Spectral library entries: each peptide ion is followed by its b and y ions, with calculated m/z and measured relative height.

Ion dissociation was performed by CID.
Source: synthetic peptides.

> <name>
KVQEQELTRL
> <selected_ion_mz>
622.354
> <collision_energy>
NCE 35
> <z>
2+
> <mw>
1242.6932
peak_mz & RA & ion \\
228.171 & 5 & b2 \\
288.203 & 6 & y2 \\
356.229 & 4 & b3 \\
371.690 & 3 & b6 2+ \\
389.251 & 12 & y3 \\
478.756 & 2 & b8 2+ \\
485.272 & 7 & b4 \\
502.335 & 20 & y4 \\
508.772 & 3 & y8 2+ \\
556.807 & 43 & b9 2+ \\
558.306 & 4 & y9 2+ \\
613.330 & 100 & b5 \\
631.377 & 12 & y5 \\
742.373 & 9 & b6 \\
759.436 & 29 & y6 \\
855.457 & 5 & b7 \\
888.479 & 26 & y7 \\
956.505 & 4 & b8 \\
1016.537 & 46 & y8 \\
1115.605 & 31 & y9 \\
//

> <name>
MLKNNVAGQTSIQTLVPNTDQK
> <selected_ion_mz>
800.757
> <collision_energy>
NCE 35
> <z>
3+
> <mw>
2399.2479
peak_mz & RA & ion \\
244.138 & 1 & b4 2+ \\
275.171 & 3 & y2 \\
301.160 & 1 & b5 2+ \\
351.674 & 1 & y6 2+ \\
373.227 & 4 & b3 \\
386.213 & 1 & b7 2+ \\
390.198 & 2 & y3 \\
401.209 & 1 & y7 2+ \\
414.723 & 2 & b8 2+ \\
478.753 & 3 & b9 2+ \\
487.270 & 3 & b4 \\
491.246 & 4 & y4 \\
508.275 & 3 & y9 2+ \\
529.277 & 3 & b10 2+ \\
572.304 & 5 & y10 2+ \\
572.793 & 3 & b11 2+ \\
601.313 & 6 & b5 \\
605.289 & 4 & y5 \\
629.335 & 8 & b12 2+ \\
672.362 & 7 & y12 2+ \\
693.364 & 11 & b13 2+ \\
700.381 & 15 & b6 \\
702.342 & 100 & y6 \\
722.886 & 5 & y13 2+ \\
743.888 & 13 & b14 2+ \\
771.418 & 15 & b7 \\
786.915 & 22 & y14 2+ \\
815.426 & 3 & y15 2+ \\
828.440 & 5 & b8 \\
849.964 & 42 & b16 2+ \\
850.944 & 12 & y16 2+ \\
898.490 & 5 & b17 2+ \\
900.479 & 5 & y17 2+ \\
914.494 & 15 & y8 \\
955.512 & 4 & b18 2+ \\
956.498 & 8 & b9 \\
957.500 & 3 & y18 2+ \\
1006.036 & 6 & b19 2+ \\
1014.521 & 4 & y19 2+ \\
1015.542 & 20 & y9 \\
1057.546 & 6 & b10 \\
1063.549 & 7 & b20 2+ \\
1078.569 & 3 & y20 2+ \\
1127.578 & 7 & b21 2+ \\
1143.600 & 11 & y10 \\
1144.578 & 8 & b11 \\
1256.684 & 2 & y11 \\
1257.662 & 5 & b12 \\
1343.717 & 1 & y12 \\
1385.721 & 1 & b13 \\
1698.921 & 1 & b16 \\
//

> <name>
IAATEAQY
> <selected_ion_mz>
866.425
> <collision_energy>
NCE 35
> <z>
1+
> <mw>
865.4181
peak_mz & RA & ion \\
310.140 & 3 & y2 \\
357.213 & 2 & b4 \\
381.177 & 3 & y3 \\
486.256 & 17 & b5 \\
510.219 & 4 & y4 \\
557.293 & 31 & b6 \\
611.267 & 13 & y5 \\
682.304 & 18 & y6 \\
685.352 & 100 & b7 \\
753.341 & 2 & y7 \\
//

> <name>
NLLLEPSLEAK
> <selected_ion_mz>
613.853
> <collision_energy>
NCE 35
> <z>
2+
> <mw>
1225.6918
peak_mz & RA & ion \\
218.150 & 2 & y2 \\
228.134 & 13 & b2 \\
341.218 & 61 & b3 \\
347.193 & 2 & y3 \\
454.302 & 38 & b4 \\
500.290 & 5 & y9 2+ \\
547.309 & 1 & y5 \\
556.832 & 3 & y10 2+ \\
583.345 & 38 & b5 \\
644.361 & 72 & y6 \\
680.398 & 2 & b6 \\
773.404 & 87 & y7 \\
880.514 & 3 & b8 \\
886.488 & 100 & y8 \\
999.572 & 25 & y9 \\
1009.556 & 7 & b9 \\
1080.594 & 4 & b10 \\
//